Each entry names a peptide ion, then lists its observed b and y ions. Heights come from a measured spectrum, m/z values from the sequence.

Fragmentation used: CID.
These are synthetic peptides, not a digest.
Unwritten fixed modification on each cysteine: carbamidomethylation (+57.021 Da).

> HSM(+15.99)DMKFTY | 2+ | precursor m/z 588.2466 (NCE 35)
182.081 193 y1
225.098 226 b2
283.129 548 y2
430.197 226 y3
447.186 387 b7++
476.201 97 y7++
487.161 580 b4
497.710 999 b8++
519.717 129 y8++
558.292 161 y4
618.201 419 b5
689.333 419 y5
746.296 580 b6
804.360 97 y6
893.364 193 b7
951.395 226 y7
994.412 64 b8
1038.427 258 y8

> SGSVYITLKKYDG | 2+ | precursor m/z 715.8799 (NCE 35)
232.093 40 b3
331.161 50 b4
354.130 70 y3
412.729 20 y7++
469.271 30 y8++
475.271 10 b9++
482.225 300 y4
494.225 120 b5
539.319 20 b10++
550.803 180 y9++
600.337 210 y10++
607.309 180 b6
610.320 310 y5
620.850 280 b11++
643.853 160 y11++
672.364 150 y12++
678.364 999 b12++
708.356 90 b7
723.404 110 y6
821.440 60 b8
824.451 679 y7
937.535 500 y8
949.535 30 b9
1077.630 230 b10
1100.599 480 y9
1199.667 30 y10
1240.694 20 b11

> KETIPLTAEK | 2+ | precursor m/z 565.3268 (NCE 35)
258.145 272 b2
276.155 45 y2
329.692 15 y6++
347.193 61 y3
359.193 15 b3
427.753 30 b8++
436.758 30 y8++
448.240 91 y4
472.277 288 b4
492.274 15 b9++
658.377 999 y6
682.413 30 b6
771.461 136 y7
783.461 30 b7
854.498 91 b8
872.509 666 y8
983.541 227 b9
1001.551 863 y9

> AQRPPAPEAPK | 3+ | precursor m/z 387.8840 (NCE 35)
200.103 100 b2
227.132 20 b4++
244.166 20 y2
271.153 999 y5++
275.658 70 b5++
311.177 909 b6++
315.203 50 y3
356.204 30 b3
359.703 20 b7++
403.724 50 y8++
424.225 30 b8++
444.245 40 y4
453.257 10 b4
459.743 30 b9++
481.775 969 y9++
541.298 759 y5
545.804 150 y10++
550.310 10 b5
612.335 30 y6
621.347 330 b6
709.388 10 y7

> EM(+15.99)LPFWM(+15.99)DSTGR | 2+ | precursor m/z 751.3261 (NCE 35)
232.140 20 y2
277.085 40 b2
333.188 20 y3
390.169 70 b3
420.220 50 y4
535.247 120 y5
556.745 999 y9++
613.287 210 y10++
634.291 20 b5
682.282 220 y6
686.805 20 y11++
820.370 30 b6
868.362 250 y7
967.405 20 b7
1015.430 40 y8
1082.432 20 b8
1112.483 539 y9
1225.567 60 y10